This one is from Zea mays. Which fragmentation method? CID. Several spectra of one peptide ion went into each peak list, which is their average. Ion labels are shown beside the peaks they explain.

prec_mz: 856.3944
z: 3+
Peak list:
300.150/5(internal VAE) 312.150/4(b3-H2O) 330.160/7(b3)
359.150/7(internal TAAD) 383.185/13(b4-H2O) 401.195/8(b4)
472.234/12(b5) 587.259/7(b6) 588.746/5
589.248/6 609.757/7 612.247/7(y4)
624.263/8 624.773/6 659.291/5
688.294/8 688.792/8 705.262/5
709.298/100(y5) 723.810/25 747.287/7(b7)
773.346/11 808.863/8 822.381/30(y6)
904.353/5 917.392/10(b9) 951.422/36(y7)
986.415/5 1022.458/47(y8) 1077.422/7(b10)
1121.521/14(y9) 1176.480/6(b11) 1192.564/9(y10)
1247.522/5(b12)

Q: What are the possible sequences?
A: DITAADC[Carbamidomethyl]GLC[Carbamidomethyl]VAQAVAELPNYC[Carbamidomethyl]R
Probability: 99%

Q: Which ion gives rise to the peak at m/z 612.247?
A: The ion y4 gives the peak at m/z 612.247; it corresponds to the last 4 residues (NYCR), charge 1+.